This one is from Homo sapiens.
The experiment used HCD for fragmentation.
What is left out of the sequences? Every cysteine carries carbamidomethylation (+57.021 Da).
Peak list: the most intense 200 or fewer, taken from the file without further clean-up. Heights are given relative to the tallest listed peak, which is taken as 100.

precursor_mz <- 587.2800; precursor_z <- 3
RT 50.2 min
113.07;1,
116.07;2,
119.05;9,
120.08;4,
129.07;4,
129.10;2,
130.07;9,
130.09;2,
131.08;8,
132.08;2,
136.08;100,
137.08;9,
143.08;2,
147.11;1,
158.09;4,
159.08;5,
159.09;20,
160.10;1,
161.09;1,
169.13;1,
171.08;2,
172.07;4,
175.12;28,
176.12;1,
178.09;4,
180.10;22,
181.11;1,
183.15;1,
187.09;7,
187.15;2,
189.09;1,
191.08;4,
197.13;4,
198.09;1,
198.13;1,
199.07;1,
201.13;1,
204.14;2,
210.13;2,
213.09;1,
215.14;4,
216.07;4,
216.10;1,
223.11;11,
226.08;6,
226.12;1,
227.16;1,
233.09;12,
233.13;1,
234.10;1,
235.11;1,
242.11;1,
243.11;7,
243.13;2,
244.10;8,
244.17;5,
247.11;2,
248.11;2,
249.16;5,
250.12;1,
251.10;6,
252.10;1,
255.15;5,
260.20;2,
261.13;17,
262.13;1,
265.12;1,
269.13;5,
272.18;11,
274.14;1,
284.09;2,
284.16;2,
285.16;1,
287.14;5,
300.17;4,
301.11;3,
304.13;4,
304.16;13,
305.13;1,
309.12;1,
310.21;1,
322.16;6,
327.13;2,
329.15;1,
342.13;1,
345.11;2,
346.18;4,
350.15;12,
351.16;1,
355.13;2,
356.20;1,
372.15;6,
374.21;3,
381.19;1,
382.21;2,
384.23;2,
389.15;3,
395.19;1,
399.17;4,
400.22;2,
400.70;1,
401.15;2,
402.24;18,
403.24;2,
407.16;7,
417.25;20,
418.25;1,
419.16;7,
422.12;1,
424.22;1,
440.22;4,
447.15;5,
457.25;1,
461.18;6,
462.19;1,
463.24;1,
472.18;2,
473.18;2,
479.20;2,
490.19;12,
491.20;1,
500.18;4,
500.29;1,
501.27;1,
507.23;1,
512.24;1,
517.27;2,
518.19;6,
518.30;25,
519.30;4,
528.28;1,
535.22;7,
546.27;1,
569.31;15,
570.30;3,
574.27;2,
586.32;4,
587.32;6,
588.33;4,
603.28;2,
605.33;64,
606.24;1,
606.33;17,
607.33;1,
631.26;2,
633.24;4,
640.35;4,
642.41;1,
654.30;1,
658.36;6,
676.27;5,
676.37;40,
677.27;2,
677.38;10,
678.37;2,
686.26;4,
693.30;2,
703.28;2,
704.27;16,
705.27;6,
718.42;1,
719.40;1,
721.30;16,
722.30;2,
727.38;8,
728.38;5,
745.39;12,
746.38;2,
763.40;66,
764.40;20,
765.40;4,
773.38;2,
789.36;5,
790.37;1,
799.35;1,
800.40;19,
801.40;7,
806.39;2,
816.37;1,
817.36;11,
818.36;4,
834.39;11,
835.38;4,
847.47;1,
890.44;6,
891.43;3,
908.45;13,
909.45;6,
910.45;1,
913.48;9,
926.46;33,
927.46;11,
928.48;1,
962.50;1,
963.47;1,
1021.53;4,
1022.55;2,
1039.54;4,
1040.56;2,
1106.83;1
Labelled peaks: 136.08 immonium Y, 763.40 y7+, 605.33 y5+, 676.37 y6+, 926.46 y8+, 175.12 y1+, 518.30 y4+, 417.25 y3+, 159.09 immonium W, 764.40 y7+ iso1, 606.33 y5+ iso1, 704.27 b6-NH3+, 721.30 b6+, 304.16 y2+, 908.45 y8-H2O+, 233.09 internal YS-H2O, 745.39 y7-H2O+, 350.15 internal YW, 272.18 internal WI-CO, 223.11 internal YS-CO, 927.46 y8+ iso1, 834.39 b7+, 817.36 b7-NH3+, 137.08 immonium Y iso1, 131.08 internal SA-CO, 407.16 internal NEY, 535.22 b5+, 243.11 b3+, 909.45 y8-H2O+ iso1, 251.10 internal YS, 461.18 internal EYW-H2O, 372.15 b4+, 322.16 internal YW-CO, 705.27 b6-NH3+ iso1, 518.19 b5-NH3+, 226.08 b3-NH3+, 658.36 y6-H2O+, 159.08 internal SA, 287.14 y2-NH3+, 1039.54 y9+, 765.40 y7+ iso2, 215.14 internal TL, 519.30 y4+ iso1, 158.09 y1-NH3+, 197.13 internal TL-H2O, 172.07 internal GN, 818.36 b7-NH3+ iso1, 1021.53 y9-H2O+, 129.07 b2+, 300.17 internal WI, 389.15 internal NEY-H2O, 301.11 internal GNE, 243.13 internal LE, 187.15 internal TL-CO, 722.30 b6+ iso1, 479.20 internal EYW, 171.08 internal ST-H2O, 400.22 y3-NH3+, 703.28 b6-H2O+, 693.30 a6+, 355.13 b4-NH3+, 806.39 a7+, 418.25 y3+ iso1, 462.19 internal EYW-H2O iso1, 816.37 b7-H2O+, 501.27 y4-NH3+, 189.09 internal ST, 351.16 internal YW iso1, 500.29 y4-H2O+, 607.33 y5+ iso2, 234.10 internal YS-H2O iso1, 161.09 internal ST-CO, 463.24 internal YWI, 176.12 y1+ iso1, 160.10 immonium W iso1
Putative IDs: {"AGNEYWIYSASTLER": "highly likely"}
Modified residues: none
Bonds covered: 13 of 14
Order taken from the database: A1-G2